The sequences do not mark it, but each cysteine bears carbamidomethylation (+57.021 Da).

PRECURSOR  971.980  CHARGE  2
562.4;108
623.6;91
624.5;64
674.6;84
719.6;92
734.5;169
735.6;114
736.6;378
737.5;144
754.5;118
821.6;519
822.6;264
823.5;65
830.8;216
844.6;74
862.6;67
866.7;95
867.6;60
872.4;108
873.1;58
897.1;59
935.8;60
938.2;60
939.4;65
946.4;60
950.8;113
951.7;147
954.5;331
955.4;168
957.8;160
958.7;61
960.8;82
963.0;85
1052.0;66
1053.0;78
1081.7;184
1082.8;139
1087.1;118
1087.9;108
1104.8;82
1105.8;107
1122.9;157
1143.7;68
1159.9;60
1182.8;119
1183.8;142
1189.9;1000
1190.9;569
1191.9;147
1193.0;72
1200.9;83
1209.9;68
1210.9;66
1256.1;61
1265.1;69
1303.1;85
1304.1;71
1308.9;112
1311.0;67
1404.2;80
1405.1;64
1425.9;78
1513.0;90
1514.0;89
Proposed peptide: GLLFSDQTLFSGDQASTR
Reliability: 99%
Modified residues: none
Monoisotopic mass: 1941.9432 Da
Bonds covered: 9 of 17
Measured neutral mass: 1941.945 Da
Peak assignments: y_8 at 821.6 | y_8 isotope at 822.6 | y_15++ at 830.8 | y_10 at 1081.7 | y_7 at 734.5 | b_9-H2O at 957.8 | b_10 at 1122.9 | y_10 isotope at 1082.8 | y_11 at 1182.8 | y_5 at 562.4 | b_10-NH3 at 1105.8 | y_14 at 1513.0 | y_14 isotope at 1514.0 | precursor-H2O++ at 963.0 | b_10-H2O at 1104.8 | y_13 at 1425.9 | b_8-H2O at 844.6 | b_11 at 1209.9 | b_8 at 862.6 | y_12 at 1311.0

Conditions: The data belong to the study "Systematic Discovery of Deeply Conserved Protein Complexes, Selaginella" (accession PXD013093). Organism: Selaginella moellendorffii. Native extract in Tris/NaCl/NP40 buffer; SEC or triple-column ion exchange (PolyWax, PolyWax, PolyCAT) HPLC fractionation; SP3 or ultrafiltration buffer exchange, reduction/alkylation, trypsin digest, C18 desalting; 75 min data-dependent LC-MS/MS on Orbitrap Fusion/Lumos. Conditions of this sample: run type: fraction series; material: green tissue; extract: native protein extract, size exclusion chromatography; fraction: SEC fraction 30. Digestion enzyme: trypsin. Acquired on Orbitrap Fusion Lumos. MS2 resolution: low (0.5 m/z tolerance).